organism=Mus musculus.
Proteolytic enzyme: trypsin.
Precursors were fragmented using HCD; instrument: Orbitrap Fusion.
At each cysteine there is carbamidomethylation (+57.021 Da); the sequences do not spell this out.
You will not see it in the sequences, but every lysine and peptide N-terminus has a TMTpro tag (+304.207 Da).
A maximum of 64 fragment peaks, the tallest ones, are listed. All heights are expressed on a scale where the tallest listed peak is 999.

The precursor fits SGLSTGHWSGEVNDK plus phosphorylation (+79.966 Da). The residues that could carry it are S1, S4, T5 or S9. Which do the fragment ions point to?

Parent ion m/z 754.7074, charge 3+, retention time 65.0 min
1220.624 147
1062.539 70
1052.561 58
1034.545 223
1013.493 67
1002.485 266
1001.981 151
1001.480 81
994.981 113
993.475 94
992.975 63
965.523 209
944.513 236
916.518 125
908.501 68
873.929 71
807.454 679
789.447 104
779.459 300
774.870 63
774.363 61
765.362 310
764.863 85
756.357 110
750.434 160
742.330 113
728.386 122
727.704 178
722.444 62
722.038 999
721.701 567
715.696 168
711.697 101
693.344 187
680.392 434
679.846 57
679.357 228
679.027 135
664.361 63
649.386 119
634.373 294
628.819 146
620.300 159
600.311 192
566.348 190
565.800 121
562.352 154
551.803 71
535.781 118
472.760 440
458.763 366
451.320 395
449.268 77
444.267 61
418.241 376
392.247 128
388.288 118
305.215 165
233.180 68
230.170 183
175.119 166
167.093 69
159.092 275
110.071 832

Supporting ion data: b7++ at 472.760, b6 at 807.454 and b7 at 944.513. Fit: S9, not T5. The observation of b7++ at 472.760, b6 at 807.454 and b7 at 944.513 is consistent with S9 and inconsistent with S4. Judged by b7++ at 472.760, b6 at 807.454 and b7 at 944.513, the fit is to S9 and not to S1. The modified residue is S9: SGLSTGHWS(+79.97)GEVNDK.

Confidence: 99%
Ion assignments: Imm-H at 110.071, b6 at 807.454, b7++ at 472.760, y3 at 680.392, y1 at 451.320, y4 at 779.459, Imm-W at 159.092, b7 at 944.513, y7-H3PO4 at 1034.545, y6 at 965.523, b9-H3PO4++ at 600.311, y2 at 566.348, b11-H3PO4++ at 693.344, intact tag at 305.215, b5 at 750.434, b3 at 562.352, y8-H3PO4 at 1220.624, b10-H3PO4++ at 628.819, b1 at 392.247, a7 at 916.518, b8++ at 565.800, b4 at 649.386, b11++ at 742.330, b6-H2O at 789.447, b2 at 449.268, y5 at 908.501